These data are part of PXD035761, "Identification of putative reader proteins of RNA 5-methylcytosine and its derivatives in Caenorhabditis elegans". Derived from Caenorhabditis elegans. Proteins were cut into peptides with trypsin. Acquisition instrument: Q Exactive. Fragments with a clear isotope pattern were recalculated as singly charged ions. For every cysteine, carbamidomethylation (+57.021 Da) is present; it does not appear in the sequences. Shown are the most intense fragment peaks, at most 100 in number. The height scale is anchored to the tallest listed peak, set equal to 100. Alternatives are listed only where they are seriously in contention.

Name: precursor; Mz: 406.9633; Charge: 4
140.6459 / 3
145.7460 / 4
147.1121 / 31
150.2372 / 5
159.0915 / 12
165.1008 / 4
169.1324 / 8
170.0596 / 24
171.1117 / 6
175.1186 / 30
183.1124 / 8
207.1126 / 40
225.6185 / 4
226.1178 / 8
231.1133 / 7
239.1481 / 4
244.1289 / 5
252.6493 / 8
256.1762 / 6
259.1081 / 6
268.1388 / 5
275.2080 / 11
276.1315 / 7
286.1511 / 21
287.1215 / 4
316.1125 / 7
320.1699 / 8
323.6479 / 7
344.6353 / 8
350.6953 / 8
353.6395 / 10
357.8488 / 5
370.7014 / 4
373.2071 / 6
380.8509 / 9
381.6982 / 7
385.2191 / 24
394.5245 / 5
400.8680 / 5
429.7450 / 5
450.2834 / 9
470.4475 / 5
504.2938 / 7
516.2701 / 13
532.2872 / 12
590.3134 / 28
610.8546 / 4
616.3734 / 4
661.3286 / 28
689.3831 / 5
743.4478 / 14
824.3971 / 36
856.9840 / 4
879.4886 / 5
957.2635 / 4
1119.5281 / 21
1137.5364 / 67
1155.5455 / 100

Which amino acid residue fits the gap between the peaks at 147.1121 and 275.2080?
With a residue mass of 128.0950, lysine (K) matches the gap of 128.0959.

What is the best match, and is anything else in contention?
VREFEFQVAEDKK
Assignment confidence: confident

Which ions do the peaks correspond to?
147.1121 -> y1, 239.1481 -> b2-17, 256.1762 -> b2, 275.2080 -> y2, 316.1125 -> internal AED, 373.2071 -> y3-17, 385.2191 -> b3, 504.2938 -> a4, 532.2872 -> b4, 590.3134 -> y5, 661.3286 -> b5, 689.3831 -> y6

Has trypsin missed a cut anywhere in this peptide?
Yes: after R2 and K12 (2 in all).